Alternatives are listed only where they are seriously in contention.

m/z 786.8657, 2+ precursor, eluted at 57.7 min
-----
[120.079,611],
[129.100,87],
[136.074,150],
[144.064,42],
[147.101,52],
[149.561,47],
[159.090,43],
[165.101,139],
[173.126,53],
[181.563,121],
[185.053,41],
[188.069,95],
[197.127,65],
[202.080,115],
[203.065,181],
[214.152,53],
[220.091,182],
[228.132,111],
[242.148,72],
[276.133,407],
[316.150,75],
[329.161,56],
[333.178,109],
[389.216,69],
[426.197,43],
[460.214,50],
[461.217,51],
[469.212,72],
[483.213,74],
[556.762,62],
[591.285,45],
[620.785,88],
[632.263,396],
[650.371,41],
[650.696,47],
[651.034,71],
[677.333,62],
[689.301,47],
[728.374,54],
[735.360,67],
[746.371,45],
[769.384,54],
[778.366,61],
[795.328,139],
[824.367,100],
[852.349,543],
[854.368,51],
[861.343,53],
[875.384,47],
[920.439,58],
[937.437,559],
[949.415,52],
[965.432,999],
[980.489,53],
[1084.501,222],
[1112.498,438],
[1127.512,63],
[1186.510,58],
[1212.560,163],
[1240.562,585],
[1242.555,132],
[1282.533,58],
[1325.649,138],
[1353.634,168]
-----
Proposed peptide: GDRSTDYGIFQINS, probability 99%
Precursor mass error: -3.0 ppm; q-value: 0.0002; Protein: Lysozyme C (LYZ, P61626); Order not fixed by the main ion series: G1-R3, S4-D6, N13-S14
Matched peaks:
965.432	b9
120.079	imm F
1240.562	b11
937.437	a9
852.349	b8
1112.498	b10
276.133	int(FQ)
632.263	b6
1084.501	a10
220.091	y2
203.065	y2-17
1353.634	b12
1212.560	a11
136.074	imm Y
795.328	b7
1325.649	a12
202.080	y2-18
333.178	y3
620.785	b11(2+)
316.150	y3-17
483.213	b9(2+)
389.216	int(IFQ)
677.333	b12(2+)
556.762	b10(2+)
778.366	precursor-17(2+)
329.161	b3
460.214	int(DRST)
591.285	y5-17

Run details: organism=Homo sapiens. Endogenous (native) tear fluid peptides were profiled to characterise circulating O-glycopeptides and how O-glycan proximity affects proteolytic cleavage. Tear fluid from two individual donors and one pooled sample was analysed label-free without enzymatic digestion. Recorded for this sample: material: tear fluid; extract: endogenous peptides (10 kDa filtrate). The peptides went into the measurement without being digested by a protease. How were the spectra acquired? On Orbitrap Eclipse, using HCD.